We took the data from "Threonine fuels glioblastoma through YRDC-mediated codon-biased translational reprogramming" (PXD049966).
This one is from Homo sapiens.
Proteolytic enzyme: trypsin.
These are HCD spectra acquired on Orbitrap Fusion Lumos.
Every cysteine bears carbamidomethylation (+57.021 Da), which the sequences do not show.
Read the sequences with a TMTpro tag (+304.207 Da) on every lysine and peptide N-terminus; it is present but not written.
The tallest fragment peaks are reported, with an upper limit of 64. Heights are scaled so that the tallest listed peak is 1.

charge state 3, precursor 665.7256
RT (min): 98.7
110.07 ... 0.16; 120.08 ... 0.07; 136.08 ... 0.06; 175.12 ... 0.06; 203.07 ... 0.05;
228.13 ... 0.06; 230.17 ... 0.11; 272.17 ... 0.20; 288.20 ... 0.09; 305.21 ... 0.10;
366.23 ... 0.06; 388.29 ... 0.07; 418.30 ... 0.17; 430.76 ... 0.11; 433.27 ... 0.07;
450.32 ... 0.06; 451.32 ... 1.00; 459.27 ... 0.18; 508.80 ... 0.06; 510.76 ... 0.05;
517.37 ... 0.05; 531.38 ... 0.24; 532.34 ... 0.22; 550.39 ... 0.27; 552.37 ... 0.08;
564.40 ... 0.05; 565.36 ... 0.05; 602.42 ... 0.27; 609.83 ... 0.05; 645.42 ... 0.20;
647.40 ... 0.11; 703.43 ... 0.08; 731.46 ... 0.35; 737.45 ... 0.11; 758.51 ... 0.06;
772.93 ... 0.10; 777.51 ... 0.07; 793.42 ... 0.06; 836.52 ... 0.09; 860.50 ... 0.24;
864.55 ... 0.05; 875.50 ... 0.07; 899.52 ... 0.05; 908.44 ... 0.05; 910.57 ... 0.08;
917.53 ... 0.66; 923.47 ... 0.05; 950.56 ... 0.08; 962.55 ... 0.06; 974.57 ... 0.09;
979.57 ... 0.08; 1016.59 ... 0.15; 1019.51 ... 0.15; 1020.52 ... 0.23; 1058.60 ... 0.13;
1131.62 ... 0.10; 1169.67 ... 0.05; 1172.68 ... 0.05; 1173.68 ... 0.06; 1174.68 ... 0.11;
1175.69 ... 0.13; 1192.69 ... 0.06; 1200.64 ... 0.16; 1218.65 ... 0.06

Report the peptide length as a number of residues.
13 amino acid residues.

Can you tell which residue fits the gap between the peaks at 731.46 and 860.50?
Spacing 129.04 -> glutamate (E), residue mass 129.04.

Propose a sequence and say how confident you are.
LIAEEGVDSLNVK
Reliability: confident, 99%

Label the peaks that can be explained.
y1 +K at 451.32, y2 +V at 550.39, y4 +LN at 777.51, y5 +S at 864.55, y6 +D at 979.57, b1 +L at 418.30, b2 +I at 531.38, b3 +A at 602.42, b4 +E at 731.46, b5 +E at 860.50, b6 +G at 917.53, b7 +V at 1016.59, b8 +D at 1131.62, b9 +S at 1218.65, y3-NH3 at 647.40, y6-NH3 at 962.55, b6-H2O at 899.52, b9-H2O at 1200.64, internal DS at 203.07, internal LN at 228.13, intact tag at 305.21

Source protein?
Mitochondrial proton/calcium exchanger protein (LETM1, O95202), residues 361 to 373.